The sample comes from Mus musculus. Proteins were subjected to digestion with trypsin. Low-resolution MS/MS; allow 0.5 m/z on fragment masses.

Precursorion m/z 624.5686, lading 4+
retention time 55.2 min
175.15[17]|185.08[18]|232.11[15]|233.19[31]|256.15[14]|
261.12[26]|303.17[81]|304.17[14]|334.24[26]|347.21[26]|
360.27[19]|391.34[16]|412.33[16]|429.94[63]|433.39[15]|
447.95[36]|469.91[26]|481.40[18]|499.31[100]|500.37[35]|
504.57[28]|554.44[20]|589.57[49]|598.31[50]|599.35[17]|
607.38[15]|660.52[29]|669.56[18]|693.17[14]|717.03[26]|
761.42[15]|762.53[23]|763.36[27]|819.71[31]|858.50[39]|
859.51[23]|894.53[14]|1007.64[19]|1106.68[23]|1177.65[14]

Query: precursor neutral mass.
The expression (m/z − 1.00728) × 4 evaluates to 2494.245 Da.

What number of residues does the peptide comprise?
Residues: 22.

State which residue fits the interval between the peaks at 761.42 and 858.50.
The residue matching the gap of 97.08 is proline (P), residue mass 97.05.

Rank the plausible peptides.
TTQANKHIIVAC[Carbamidomethyl]EGNPYVPVHF
Reliability: 99%

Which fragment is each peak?
m/z 303.17: y2
m/z 499.31: y4
m/z 598.31: y5
m/z 761.42: y6
m/z 858.50: y7
m/z 429.94: y7^2+
m/z 391.34: b7^2+
m/z 894.53: b8
m/z 447.95: b8^2+
m/z 1007.64: b9
m/z 504.57: b9^2+
m/z 1106.68: b10
m/z 1177.65: b11
m/z 589.57: b11^2+
m/z 669.56: b12^2+
m/z 762.53: b14^2+
m/z 819.71: b15^2+
m/z 185.08: b2-H2O
m/z 763.36: b7-H2O
m/z 175.15: a2
m/z 500.37: y4 iso1
m/z 599.35: y5 iso1
m/z 859.51: y7 iso1

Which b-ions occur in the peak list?
b7, b8, b9, b10, b11, b12, b14 and b15.

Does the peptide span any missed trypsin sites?
Missed after K6; count 1.